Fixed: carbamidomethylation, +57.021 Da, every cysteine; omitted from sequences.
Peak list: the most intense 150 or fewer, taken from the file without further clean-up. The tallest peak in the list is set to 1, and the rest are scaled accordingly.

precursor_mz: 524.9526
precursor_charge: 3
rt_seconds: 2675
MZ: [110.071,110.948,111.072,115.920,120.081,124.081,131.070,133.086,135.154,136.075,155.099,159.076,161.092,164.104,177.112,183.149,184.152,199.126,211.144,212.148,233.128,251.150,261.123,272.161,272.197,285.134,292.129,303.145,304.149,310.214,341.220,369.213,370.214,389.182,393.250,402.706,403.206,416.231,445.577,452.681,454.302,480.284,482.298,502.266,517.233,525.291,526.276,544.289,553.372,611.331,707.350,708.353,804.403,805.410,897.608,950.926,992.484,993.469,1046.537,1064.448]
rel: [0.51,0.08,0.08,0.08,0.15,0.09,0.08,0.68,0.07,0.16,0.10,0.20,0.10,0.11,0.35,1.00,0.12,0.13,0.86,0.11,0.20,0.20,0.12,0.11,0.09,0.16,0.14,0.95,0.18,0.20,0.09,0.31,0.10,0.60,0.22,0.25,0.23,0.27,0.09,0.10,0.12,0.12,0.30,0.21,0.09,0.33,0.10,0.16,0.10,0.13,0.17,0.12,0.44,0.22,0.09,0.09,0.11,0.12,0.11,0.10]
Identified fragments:
- 303.145: y2 +HF
- 416.231: y3 +I
- 544.289: y4 +Q
- 707.350: y5 +Y
- 804.403: y6 +P
- 402.706: y6^2+
- 992.484: y8 +TS
- 159.076: b2 +TG
- 272.161: b3 +I
- 369.213: b4 +P
- 482.298: b5 +I
- 285.134: y2-H2O
- 526.276: y4-H2O
- 341.220: a4
- 454.302: a5
- 310.214: internal-PIV
- 389.182: internal-PYQ
- 502.266: internal-PYQI
- 110.071: Imm-H
- 120.081: Imm-F
- 136.075: Imm-Y
- 304.149: y2 iso1
- 370.214: b4 iso1
- 403.206: y6^2+ iso1
- 708.353: y5 iso1
- 805.410: y6 iso1
Interpretation: TGIPIVTSPYQIHF (almost certain, 99%)
Elemental formula: C75H113N17O20
Precursor mass error: +0.8 ppm
Intensity explained: 50%
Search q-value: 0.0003
Protein: Complement C3 (C3, Q2UVX4)
Protein positions: 343-356
Neutral mass: 1571.836 Da
Termini: one end was not made by the enzyme
Order not fixed by the main ion series: T1-G2, T7-S8, H13-F14

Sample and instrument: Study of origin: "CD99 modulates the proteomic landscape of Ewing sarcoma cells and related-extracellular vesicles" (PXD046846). The sample derives from Homo sapiens. Sample details: strain: TC-71; material: extracellular vesicles from cell culture medium; health: Ewing sarcoma; medium: IMDM with 10% vesicle-depleted fetal bovine serum; time: 24 h conditioning; extract: RIPA lysate, tryptic digest. Proteins were subjected to digestion with trypsin. Acquisition was done on Q Exactive.